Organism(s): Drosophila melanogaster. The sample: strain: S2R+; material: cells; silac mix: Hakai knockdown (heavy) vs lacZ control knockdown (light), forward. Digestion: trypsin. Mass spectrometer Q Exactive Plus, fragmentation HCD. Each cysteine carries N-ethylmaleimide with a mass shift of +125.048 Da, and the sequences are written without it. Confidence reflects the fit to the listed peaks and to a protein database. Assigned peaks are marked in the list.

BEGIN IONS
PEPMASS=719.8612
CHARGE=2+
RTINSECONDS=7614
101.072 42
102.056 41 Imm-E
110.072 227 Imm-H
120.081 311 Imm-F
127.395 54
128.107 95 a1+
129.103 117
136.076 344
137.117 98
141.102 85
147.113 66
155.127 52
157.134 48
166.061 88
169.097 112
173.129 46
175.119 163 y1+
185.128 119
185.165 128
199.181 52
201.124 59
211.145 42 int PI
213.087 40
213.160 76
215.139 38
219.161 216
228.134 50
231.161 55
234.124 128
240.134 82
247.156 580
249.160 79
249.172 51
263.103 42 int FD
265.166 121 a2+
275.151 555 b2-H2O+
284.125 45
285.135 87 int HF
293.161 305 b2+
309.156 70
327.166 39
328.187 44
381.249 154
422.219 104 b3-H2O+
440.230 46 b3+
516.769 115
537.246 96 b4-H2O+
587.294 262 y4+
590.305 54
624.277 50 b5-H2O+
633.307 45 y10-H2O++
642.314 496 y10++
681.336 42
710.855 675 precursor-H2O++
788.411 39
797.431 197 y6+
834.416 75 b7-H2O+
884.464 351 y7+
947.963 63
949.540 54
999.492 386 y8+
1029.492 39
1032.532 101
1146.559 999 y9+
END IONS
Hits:
#1 [Acetyl]-LHFDSPIPWER [75%]
Observed mass: 1437.708 Da